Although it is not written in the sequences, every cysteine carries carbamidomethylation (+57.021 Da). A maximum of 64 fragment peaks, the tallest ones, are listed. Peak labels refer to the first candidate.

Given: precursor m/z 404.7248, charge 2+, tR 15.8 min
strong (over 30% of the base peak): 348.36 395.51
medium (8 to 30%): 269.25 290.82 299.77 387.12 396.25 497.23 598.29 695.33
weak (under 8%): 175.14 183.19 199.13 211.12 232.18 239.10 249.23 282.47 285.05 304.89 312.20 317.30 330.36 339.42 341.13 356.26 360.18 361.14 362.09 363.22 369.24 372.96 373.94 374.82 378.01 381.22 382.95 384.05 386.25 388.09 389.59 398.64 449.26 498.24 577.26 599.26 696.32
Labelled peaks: 183.19 (a2) | 211.12 (b2) | 249.23 (y4++) | 290.82 (y5-H2O++) | 299.77 (y5++) | 312.20 (b3) | 348.36 (y6++) | 360.18 (y3) | 395.51 (prec-H2O++) | 497.23 (y4) | 498.24 (y4 iso1) | 598.29 (y5) | 599.26 (y5 iso1) | 695.33 (y6) | 696.32 (y6 iso1)
Ranking:
* IPTHQGR (0.99)
Theoretical neutral mass: 807.4351 Da; Cleavages seen: 4 of 6; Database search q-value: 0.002; Protein: Tryptophanase (tnaA, Q8XB34); Location: 97-103; Stretches of unproven order: Q5-R7

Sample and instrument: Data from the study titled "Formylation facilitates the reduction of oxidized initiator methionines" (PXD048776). The sample is from Escherichia coli. The study asks how formylation or acetylation of initiator methionines affects their oxidation and their enzymatic reduction by methionine sulfoxide reductases. These two runs appear to be in vitro assays of a formylated MobB N-terminal substrate reduced by MsrA or by MsrB. Recorded for this sample: method: C18 nanoLC, Orbitrap Fusion Lumos, positive mode, DDA CID. Enzyme: trypsin. Fragmentation used: CID. Fragment masses are of low resolution, good to about 0.5 m/z.